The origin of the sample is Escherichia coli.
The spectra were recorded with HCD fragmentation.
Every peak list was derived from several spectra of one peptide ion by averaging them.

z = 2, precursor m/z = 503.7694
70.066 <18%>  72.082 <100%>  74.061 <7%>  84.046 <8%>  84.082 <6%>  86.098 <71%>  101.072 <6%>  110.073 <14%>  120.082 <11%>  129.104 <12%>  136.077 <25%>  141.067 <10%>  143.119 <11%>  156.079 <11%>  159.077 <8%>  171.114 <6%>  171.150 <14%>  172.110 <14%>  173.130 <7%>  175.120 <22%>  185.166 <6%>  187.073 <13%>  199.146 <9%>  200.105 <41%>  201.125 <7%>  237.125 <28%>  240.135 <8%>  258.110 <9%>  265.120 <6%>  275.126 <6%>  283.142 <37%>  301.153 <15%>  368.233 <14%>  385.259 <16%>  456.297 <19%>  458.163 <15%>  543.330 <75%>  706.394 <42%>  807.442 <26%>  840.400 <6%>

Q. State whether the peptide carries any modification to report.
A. Yes. The peptide carries the following: carbamylation on the N-terminus.

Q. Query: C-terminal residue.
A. Arginine, i.e. R.

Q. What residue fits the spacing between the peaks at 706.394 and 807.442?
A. Spacing 101.048 -> threonine (T), residue mass 101.048.

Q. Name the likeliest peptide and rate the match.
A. (carb)-GVTYSAPLR
Match confidence: confident

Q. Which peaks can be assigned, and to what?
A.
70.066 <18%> [immonium P]  72.082 <100%> [immonium V]  74.061 <7%> [immonium T]  84.046 <8%> [n/a]  84.082 <6%> [n/a]  86.098 <71%> [immonium L/I]  101.072 <6%> [n/a]  110.073 <14%> [n/a]  120.082 <11%> [n/a]  129.104 <12%> [n/a]  136.077 <25%> [immonium Y]  141.067 <10%> [internal SA-H2O]  143.119 <11%> [n/a]  156.079 <11%> [n/a]  159.077 <8%> [internal SA]  171.114 <6%> [n/a]  171.150 <14%> [n/a]  172.110 <14%> [a2]  173.130 <7%> [internal VT-CO]  175.120 <22%> [y1]  185.166 <6%> [n/a]  187.073 <13%> [n/a]  199.146 <9%> [n/a]  200.105 <41%> [b2]  201.125 <7%> [internal VT]  237.125 <28%> [internal TY-CO]  240.135 <8%> [n/a]  258.110 <9%> [n/a]  265.120 <6%> [internal TY]  275.126 <6%> [n/a]  283.142 <37%> [b3-H2O]  301.153 <15%> [b3]  368.233 <14%> [y3-NH3]  385.259 <16%> [y3]  456.297 <19%> [y4]  458.163 <15%> [n/a]  543.330 <75%> [y5]  706.394 <42%> [y6]  807.442 <26%> [y7]  840.400 <6%> [n/a]

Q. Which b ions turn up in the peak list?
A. b2 and b3.

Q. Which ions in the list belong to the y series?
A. y1, y3, y4, y5, y6 and y7.

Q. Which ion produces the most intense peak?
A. Peak m/z 72.082 -> immonium V: the immonium ion of valine.

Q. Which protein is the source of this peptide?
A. DNA-directed RNA polymerase subunit beta (rpoB, P0A8V2), residues 89 to 97.